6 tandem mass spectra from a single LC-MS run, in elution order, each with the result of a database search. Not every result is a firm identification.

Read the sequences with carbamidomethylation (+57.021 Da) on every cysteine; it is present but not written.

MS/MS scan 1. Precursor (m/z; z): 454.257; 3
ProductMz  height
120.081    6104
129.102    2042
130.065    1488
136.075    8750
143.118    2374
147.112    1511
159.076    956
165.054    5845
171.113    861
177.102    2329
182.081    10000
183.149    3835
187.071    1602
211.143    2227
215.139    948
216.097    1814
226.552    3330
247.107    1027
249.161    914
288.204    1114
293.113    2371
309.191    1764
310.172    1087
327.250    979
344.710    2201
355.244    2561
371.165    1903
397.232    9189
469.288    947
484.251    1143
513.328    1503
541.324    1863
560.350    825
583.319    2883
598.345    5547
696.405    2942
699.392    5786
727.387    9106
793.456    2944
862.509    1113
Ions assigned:
| m/z | ion |
|---|---|
| 147.112 | y1+ +K |
| 862.509 | y7+ |
| 129.102 | y1-H2O+ |
| 120.081 | imm F |
Top candidate: QALDAFLNKNVK
Certainty: low, 60%
Next best: -

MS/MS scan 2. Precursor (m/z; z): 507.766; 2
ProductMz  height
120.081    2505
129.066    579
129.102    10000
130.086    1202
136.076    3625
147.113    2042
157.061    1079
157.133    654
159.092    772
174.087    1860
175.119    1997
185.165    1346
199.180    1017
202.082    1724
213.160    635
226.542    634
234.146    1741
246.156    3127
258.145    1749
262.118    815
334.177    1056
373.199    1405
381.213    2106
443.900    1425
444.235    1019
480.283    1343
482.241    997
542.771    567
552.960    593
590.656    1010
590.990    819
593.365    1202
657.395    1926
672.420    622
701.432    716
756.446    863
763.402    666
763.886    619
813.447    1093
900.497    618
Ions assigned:
| m/z | ion |
|---|---|
| 147.113 | y1+ +K |
| 234.146 | y2+ +S |
| 381.213 | y3+ +F |
| 480.283 | y4+ +V |
| 593.365 | y5+ +L |
| 813.447 | y7+ +GY |
| 202.082 | b2+ +NS |
| 129.102 | y1-H2O+ |
| 130.086 | y1-NH3+ |
| 174.087 | a2+ |
| 334.177 | int GYL |
| 120.081 | imm F |
| 136.076 | imm Y |
Top candidate: NSGYLVFSK
Certainty: high, 99%
Next best: -

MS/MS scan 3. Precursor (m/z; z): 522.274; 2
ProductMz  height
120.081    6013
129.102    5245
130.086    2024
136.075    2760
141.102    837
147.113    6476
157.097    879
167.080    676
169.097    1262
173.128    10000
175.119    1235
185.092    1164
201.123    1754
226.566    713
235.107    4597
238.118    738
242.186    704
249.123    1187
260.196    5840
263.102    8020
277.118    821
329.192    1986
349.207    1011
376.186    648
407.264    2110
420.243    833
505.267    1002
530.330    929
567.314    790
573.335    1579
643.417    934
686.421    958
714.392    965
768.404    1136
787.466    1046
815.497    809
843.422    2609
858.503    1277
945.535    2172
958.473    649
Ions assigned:
| m/z | ion |
|---|---|
| 147.113 | y1+ +K |
| 349.207 | y3+ +TT |
| 420.243 | y4+ +A |
| 567.314 | y5+ +F |
| 843.422 | y7+ +EF |
| 201.123 | b2+ +SI |
| 129.102 | y1-H2O+ |
| 130.086 | y1-NH3+ |
| 173.128 | a2+ |
| 120.081 | imm F |
Top candidate: SIEFFATTK
Certainty: high, 99%
Next best: -

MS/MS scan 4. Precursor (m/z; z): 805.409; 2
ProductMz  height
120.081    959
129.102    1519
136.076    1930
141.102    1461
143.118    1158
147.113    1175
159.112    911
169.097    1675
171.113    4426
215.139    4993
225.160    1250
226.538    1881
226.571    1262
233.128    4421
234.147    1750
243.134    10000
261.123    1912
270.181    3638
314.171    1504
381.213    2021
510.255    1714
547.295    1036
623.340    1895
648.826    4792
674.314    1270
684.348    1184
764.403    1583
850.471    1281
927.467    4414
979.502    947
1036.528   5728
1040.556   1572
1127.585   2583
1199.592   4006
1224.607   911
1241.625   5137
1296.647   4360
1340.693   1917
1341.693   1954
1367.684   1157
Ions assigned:
| m/z | ion |
|---|---|
| 147.113 | y1+ +K |
| 234.147 | y2+ +S |
| 381.213 | y3+ +F |
| 510.255 | y4+ +E |
| 623.340 | y5+ +L |
| 850.471 | y7+ +NI |
| 979.502 | y8+ +E |
| 1036.528 | y9+ +G |
| 1199.592 | y10+ +Y |
| 1296.647 | y11+ +P |
| 648.826 | y11++ |
| 1367.684 | y12+ +A |
| 684.348 | y12++ |
| 243.134 | b2+ +LE |
| 314.171 | b3+ +A |
| 129.102 | y1-H2O+ |
| 215.139 | a2+ |
| 141.102 | int AP-CO |
| 169.097 | int AP |
| 233.128 | int PY-CO |
| 261.123 | int PY |
| 674.314 | int PYGENI |
| 120.081 | imm F |
| 136.076 | imm Y |
Top candidate: LEAPYGENILEFSK
Certainty: high, 99%
Next best: -
Apparently also in the isolation window: VAVVNSLYNTNIFR (2+), giving b2+ 171.113, b3+ 270.181, y6+ 764.403, y7+ 927.467, y8+ 1040.556, y9+ 1127.585, y10+ 1241.625, y11+ 1340.693

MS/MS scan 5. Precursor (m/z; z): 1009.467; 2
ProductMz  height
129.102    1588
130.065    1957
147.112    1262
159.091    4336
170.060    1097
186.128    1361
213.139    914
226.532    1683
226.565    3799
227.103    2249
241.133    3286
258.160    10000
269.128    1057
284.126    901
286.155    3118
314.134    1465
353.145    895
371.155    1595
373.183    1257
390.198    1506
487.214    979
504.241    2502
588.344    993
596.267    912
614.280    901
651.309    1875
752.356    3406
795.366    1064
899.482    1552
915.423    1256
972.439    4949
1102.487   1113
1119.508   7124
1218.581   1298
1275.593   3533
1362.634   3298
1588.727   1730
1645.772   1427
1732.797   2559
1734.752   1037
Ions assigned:
| m/z | ion |
|---|---|
| 147.112 | y1+ +K |
| 390.198 | y3+ +NE |
| 504.241 | y4+ +N |
| 651.309 | y5+ +F |
| 752.356 | y6+ +T |
| 915.423 | y7+ +Y |
| 972.439 | y8+ +G |
| 1119.508 | y9+ +F |
| 1218.581 | y10+ +V |
| 1275.593 | y11+ +G |
| 1362.634 | y12+ +S |
| 1588.727 | y14+ +PE |
| 1732.797 | y16+ +SG |
| 286.155 | b2+ +WV |
| 373.183 | b3+ +S |
| 129.102 | y1-H2O+ |
| 487.214 | y4-NH3+ |
| 1102.487 | y9-NH3+ |
| 258.160 | a2+ |
| 227.103 | int PE |
| 284.126 | int GPE |
| 314.134 | int PES |
| 371.155 | int SGPE |
| 159.091 | imm W |
Top candidate: WVSGPESGVFGYTFNNEK
Certainty: high, 99%
Next best: -

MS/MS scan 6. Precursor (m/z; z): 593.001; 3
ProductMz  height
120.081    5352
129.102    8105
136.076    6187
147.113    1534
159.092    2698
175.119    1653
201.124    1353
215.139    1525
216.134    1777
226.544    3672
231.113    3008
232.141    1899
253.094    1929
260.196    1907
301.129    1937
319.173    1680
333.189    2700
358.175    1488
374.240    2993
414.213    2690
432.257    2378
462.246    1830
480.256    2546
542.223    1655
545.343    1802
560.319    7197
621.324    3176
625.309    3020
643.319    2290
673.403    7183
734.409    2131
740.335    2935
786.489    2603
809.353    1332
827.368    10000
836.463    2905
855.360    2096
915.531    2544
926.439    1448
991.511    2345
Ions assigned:
| m/z | ion |
|---|---|
| 147.113 | y1+ +K |
| 260.196 | y2+ +L |
| 374.240 | y3+ +N |
| 560.319 | y4+ +W |
| 673.403 | y5+ +I |
| 786.489 | y6+ +I |
| 915.531 | y7+ +E |
| 216.134 | b2+ +SK |
| 621.324 | b5+ +LYE |
| 734.409 | b6+ +L |
| 991.511 | b8+ +QE |
| 129.102 | y1-H2O+ |
| 414.213 | int IWN |
| 136.076 | imm Y |
| 159.092 | imm W |
Top candidate: SKLYELQEIIWNLK
Certainty: high, 99%
Next best: -

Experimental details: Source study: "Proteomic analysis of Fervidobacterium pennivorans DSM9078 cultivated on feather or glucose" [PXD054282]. Sample species: Fervidobacterium pennivorans DSM 9078. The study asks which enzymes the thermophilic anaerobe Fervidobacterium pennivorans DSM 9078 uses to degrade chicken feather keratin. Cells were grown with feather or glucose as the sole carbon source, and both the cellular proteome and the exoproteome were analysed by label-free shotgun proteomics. Sample details: strain: DSM 9078; genome: CP003260. Proteolysis: trypsin. The data come from Orbitrap Exploris 480.